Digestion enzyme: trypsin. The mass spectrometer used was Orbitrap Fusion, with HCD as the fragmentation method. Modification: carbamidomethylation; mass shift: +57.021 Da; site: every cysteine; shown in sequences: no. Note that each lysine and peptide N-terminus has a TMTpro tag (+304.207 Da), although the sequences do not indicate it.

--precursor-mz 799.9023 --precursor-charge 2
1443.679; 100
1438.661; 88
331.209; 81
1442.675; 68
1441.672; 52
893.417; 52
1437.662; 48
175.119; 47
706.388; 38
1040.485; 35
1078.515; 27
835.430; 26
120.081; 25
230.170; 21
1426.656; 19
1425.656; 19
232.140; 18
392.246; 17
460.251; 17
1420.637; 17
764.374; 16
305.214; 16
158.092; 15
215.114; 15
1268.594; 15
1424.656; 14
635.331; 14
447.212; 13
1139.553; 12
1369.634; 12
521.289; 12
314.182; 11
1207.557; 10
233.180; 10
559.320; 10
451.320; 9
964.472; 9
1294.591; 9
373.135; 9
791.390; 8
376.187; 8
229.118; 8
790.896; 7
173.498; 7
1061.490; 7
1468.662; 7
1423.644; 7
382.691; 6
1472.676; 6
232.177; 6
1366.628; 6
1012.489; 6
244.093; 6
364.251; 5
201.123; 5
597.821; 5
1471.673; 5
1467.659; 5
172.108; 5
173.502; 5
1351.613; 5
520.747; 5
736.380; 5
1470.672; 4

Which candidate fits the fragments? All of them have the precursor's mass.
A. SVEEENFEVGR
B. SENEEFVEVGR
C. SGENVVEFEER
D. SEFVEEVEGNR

B - SENEEFVEVGR. b and y ions with a match: 8 for A, 18 for B, 3 for C and 5 for D.

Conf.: confident, 99%
Marked peaks: 331.209 y3; 893.417 b5; 175.119 y1; 706.388 y6; 1040.485 b6; 1078.515 y9; 835.430 y7; 120.081 imm. F; 232.140 y2; 392.246 b1; 460.251 y4; 764.374 b4; 305.214 tag ion; 158.092 y1-NH3; 215.114 y2-NH3; 1268.594 b8; 635.331 b3; 1139.553 b7; 521.289 b2; 314.182 y3-NH3; 1207.557 y10; 559.320 y5; 964.472 y8; 373.135 internal ENE; 791.390 prec-NH3++; 376.187 internal EFV; 229.118 internal VE; 790.896 prec-H2O++; 1061.490 y9-NH3; 1012.489 a6; 244.093 internal EN; 364.251 a1; 201.123 internal VE-CO; 736.380 a4